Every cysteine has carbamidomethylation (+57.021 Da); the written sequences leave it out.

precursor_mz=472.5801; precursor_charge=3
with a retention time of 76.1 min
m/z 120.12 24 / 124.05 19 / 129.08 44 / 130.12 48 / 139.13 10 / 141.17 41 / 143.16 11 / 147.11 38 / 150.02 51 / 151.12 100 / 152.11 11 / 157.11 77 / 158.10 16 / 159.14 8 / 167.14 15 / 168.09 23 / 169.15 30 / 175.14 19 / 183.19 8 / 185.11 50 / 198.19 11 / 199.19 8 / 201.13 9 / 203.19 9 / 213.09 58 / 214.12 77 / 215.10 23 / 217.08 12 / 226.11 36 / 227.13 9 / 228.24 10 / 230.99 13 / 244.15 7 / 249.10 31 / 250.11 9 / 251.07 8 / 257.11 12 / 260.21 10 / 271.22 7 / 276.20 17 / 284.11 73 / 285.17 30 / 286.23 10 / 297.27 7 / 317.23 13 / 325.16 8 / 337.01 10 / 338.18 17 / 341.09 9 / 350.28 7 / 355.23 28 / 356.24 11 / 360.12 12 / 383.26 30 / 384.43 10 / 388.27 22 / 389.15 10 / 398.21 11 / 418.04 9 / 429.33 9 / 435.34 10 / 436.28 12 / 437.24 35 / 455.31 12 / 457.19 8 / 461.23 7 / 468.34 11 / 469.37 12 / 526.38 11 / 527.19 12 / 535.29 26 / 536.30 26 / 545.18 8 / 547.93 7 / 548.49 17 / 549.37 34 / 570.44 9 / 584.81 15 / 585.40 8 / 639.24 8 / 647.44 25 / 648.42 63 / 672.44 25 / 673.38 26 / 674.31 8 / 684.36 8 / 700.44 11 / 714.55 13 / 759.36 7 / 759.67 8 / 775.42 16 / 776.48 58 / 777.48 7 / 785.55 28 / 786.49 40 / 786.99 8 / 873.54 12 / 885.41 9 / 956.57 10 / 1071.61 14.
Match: TM(+15.99)PDAVIHFAGLK
Estimated confidence: very strong, 99%
Mods: oxidation on M2
Calculated monoisotopic mass: 1414.7279 Da
Bond coverage: 9 of 12
Taxon: Prymnesium parvum
Order not fixed by the main ion series: T1-M2, P3-D4, A5-V6
What each peak is: 120.12 is Imm-F, 129.08 is y(1)-H2O, 147.11 is y(1), 249.10 is b(2), 260.21 is y(2), 317.23 is y(3), 337.01 is y(6) 2+, 388.27 is y(4), 461.23 is b(4), 535.29 is y(5), 672.44 is y(6), 785.55 is y(7)

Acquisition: The sample material stems from Prymnesium parvum. Sample details: strain: 12B1; material: lyophilized cell pellet; extract: tryptic peptides (urea/SDS lysate). enzyme=trypsin. Recorded with HCD fragmentation (instrument: Orbitrap Fusion). Low-resolution MS/MS; allow 0.5 m/z on fragment masses.